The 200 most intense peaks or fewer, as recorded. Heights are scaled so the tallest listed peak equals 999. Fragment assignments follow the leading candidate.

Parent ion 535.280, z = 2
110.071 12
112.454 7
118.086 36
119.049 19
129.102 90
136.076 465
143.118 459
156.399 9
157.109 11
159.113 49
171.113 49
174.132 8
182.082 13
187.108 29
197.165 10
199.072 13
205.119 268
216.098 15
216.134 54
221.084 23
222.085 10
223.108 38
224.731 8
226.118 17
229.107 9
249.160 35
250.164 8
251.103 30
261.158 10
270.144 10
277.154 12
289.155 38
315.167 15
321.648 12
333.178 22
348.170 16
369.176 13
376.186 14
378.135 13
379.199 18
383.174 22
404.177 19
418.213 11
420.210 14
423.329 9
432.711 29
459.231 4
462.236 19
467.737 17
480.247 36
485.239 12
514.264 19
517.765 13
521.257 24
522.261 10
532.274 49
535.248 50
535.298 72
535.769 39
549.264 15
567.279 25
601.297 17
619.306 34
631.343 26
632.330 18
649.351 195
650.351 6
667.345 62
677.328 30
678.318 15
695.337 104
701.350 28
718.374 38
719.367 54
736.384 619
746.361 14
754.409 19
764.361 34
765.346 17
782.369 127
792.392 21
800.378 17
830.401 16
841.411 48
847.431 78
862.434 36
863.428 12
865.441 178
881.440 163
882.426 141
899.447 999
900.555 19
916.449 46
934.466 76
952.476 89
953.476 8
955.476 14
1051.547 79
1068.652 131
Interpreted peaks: 118.09 y1, 205.12 y2, 333.18 y3, 420.21 y4, 521.26 y5, 649.35 y6, 736.38 y7, 899.45 y8, 171.11 b2, 865.44 b8, 952.48 b9, 187.11 y2-H2O, 315.17 y3-H2O, 631.34 y6-H2O, 718.37 y7-H2O, 881.44 y8-H2O, 882.43 y8-NH3, 532.27 b5-NH3, 719.37 b7-H2O, 847.43 b8-H2O, 934.47 b9-H2O, 467.74 b9-H2O++, 143.12 a2, 216.10 int(SQ), 216.13 int(SK), 223.11 int(YS-CO), 249.16 int(LY-CO), 251.10 int(YS), 277.15 int(LY), 379.20 int(YSK), 404.18 int(TSQS), 480.25 int(YSKT), 136.08 imm(Y), 250.16 int(LY-CO) iso1, 522.26 y5 iso1, 650.35 y6 iso1, 953.48 b9 iso1
Leading candidate: GLYSKTSQSV
Match confidence: 0.99
PTMs: none
Molecular formula: C46H76N12O17
Bond coverage: 8 of 9
Protein: Calcium-transporting ATPase type 2C member 1 (ATP2C1, P98194)
Neutral mass: 1068.545 Da
Order taken from the database: G1-L2

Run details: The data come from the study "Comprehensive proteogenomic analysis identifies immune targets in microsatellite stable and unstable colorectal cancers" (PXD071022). The sample was prepared from Homo sapiens. Conditions of this sample: material: primary tumor tissue (colon); clinical group: colorectal adenocarcinoma; extract: HLA class I peptides (W6/32 immunoprecipitation). The peptides under study were measured in the absence of a protease digestion step. Tandem mass spectra were obtained on Orbitrap Ascend.